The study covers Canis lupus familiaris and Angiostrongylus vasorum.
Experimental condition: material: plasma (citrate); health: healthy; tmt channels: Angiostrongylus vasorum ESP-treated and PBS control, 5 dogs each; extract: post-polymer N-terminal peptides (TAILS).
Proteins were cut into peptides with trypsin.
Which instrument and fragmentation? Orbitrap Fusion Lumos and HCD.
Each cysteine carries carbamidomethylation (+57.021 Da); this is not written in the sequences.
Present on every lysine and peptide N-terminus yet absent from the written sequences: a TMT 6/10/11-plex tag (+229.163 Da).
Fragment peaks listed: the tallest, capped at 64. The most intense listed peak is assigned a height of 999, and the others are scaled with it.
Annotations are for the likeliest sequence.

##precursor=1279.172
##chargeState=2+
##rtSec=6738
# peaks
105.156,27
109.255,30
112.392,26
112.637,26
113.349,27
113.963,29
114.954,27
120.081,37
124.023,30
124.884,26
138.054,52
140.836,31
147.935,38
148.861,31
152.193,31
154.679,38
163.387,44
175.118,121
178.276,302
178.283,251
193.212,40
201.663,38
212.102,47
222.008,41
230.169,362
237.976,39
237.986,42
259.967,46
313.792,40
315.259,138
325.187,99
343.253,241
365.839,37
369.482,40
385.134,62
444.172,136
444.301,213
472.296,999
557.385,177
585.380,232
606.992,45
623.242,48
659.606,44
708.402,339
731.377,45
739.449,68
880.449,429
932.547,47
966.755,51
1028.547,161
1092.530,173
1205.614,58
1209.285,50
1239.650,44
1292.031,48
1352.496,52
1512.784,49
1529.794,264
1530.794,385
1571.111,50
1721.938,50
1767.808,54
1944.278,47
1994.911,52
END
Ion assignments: 175.12 -> y1, 708.40 -> y6, 880.45 -> y8, 1092.53 -> y10, 1205.61 -> y11, 1529.79 -> y14, 343.25 -> b1, 472.30 -> b2, 585.38 -> b3, 739.45 -> b5, 1028.55 -> b8, 1239.65 -> b10, 315.26 -> a1, 444.30 -> a2, 557.39 -> a3, 212.10 -> int(PN), 325.19 -> int(PNI), 385.13 -> int(PDGD), 444.17 -> int(PGSSD), 120.08 -> immonium F, 230.17 -> cleaved tag, 1530.79 -> y14 isotope
Candidates, best first:
- LEIPGSSDPNIIPDGDFSSLVR [99%]
Mods: only the fixed ones; Elemental formula: C110[13C]4H182N27[15N]O38; Intensity explained: 69%; Backbone bonds with an ion: 11 of 21; Precursor neutral mass: 2556.329 Da; Cleavage: one end was not made by the enzyme; Stretches of unproven order: P4-G5, S6-D8, P9-N10, P13-D14, G15-D16, F17-V21